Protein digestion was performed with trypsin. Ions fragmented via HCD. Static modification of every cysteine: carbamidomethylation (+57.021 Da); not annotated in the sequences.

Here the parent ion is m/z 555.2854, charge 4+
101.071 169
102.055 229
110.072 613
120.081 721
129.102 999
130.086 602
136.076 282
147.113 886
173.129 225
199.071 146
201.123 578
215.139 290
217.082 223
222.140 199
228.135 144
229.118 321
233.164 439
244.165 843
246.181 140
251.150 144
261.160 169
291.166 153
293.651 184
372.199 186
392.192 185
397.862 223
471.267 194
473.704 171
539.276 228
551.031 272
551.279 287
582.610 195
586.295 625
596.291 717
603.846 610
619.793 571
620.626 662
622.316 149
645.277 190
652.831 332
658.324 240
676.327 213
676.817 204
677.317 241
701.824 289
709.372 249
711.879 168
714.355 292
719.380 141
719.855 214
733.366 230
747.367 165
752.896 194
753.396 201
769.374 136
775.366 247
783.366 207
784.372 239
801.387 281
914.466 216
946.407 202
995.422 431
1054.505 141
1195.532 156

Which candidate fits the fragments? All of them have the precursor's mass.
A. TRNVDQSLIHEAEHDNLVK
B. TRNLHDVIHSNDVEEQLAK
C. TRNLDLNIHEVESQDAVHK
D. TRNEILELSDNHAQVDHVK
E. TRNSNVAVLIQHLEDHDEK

A; TRNVDQSLIHEAEHDNLVK. Matched b and y ion counts: 19 for A, 2 for B, 2 for C, 6 for D and 3 for E.

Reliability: firm
Fragment ions:
| m/z | ion |
|---|---|
| 147.113 | y1 |
| 246.181 | y2 |
| 1054.505 | y9 |
| 596.291 | y10^2 |
| 397.862 | y10^3 |
| 652.831 | y11^2 |
| 709.372 | y12^2 |
| 752.896 | y13^2 |
| 372.199 | b3 |
| 471.267 | b4 |
| 586.295 | b5 |
| 293.651 | b5^2 |
| 714.355 | b6 |
| 801.387 | b7 |
| 914.466 | b8 |
| 747.367 | b13^2 |
| 582.610 | b15^3 |
| 620.626 | b16^3 |
| 658.324 | b17^3 |
| 129.102 | y1-H2O |
| 130.086 | y1-NH3 |
| 783.366 | b7-H2O |
| 392.192 | b7-H2O^2 |
| 551.031 | precursor-NH3^4 |
| 173.129 | int. SL-CO |
| 201.123 | int. SL |
| 228.135 | int. NL |
| 251.150 | int. IH |
| 101.071 | imm. Q |
| 102.055 | imm. E |
| 110.072 | imm. H |
| 551.279 | precursor-NH3^4 iso1 |
| 753.396 | y13^2 iso1 |